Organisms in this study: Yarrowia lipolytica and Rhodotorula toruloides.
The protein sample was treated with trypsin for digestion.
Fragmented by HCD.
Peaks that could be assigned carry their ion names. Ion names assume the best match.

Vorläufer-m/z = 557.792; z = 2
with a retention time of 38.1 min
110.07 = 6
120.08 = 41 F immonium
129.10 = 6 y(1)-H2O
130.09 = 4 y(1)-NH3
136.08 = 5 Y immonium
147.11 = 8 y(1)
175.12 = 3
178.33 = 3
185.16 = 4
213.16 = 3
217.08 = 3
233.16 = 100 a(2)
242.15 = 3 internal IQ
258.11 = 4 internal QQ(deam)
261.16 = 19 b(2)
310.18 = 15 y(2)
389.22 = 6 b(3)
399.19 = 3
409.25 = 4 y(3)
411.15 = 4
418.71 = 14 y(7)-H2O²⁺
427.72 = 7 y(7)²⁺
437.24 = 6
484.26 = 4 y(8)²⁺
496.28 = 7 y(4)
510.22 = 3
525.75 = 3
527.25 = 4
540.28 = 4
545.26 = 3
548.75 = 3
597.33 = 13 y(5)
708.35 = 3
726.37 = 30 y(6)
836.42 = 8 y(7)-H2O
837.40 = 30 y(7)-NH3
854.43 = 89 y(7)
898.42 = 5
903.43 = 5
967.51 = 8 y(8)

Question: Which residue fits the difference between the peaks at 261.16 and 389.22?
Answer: Measured gap 128.06 versus residue mass 128.06: a match to glutamine (Q).

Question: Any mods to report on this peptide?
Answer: Yes, it has deamidation on Q4.

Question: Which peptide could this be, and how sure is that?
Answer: FIQQ(deam)TSVYK
ID confidence: 99%
Could also be: n/a